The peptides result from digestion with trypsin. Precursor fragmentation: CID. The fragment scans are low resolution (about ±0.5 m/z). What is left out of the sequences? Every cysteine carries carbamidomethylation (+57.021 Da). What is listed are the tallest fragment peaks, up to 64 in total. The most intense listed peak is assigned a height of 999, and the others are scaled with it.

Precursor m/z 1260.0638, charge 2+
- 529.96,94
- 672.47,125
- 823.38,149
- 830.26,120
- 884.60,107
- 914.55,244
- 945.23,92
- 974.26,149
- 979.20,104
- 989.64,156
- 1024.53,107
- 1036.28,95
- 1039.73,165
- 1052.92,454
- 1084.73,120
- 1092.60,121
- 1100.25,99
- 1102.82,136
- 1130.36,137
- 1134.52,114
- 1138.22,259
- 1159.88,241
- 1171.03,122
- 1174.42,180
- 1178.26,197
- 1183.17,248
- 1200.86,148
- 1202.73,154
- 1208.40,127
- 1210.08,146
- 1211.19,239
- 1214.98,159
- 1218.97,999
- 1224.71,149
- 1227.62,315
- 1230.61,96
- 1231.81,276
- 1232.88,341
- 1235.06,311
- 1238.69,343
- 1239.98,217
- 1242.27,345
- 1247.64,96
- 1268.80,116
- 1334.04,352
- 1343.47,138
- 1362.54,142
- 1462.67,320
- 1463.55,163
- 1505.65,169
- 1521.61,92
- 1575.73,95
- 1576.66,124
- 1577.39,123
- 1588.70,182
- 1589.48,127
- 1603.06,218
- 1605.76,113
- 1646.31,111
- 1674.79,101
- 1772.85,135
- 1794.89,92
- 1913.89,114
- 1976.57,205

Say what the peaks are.
| m/z | ion |
|---|---|
| 914.55 | y8 |
| 1247.64 | y10 |
| 1462.67 | y12 |
| 1575.73 | y13 |
| 1674.79 | y14 |
| 1052.92 | y18++ |
| 1102.82 | y19++ |
| 1224.71 | y21++ |
| 1605.76 | b14 |
| 1230.61 | y10-NH3 |
| 1588.70 | b14-NH3 |
| 1463.55 | y12 iso1 |

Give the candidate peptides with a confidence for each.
{"AEDVQGMNVLTNFWGMDFTTDK": "99%"}

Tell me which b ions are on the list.
b14.

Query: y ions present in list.
y8, y10, y12, y13, y14, y18, y19 and y21.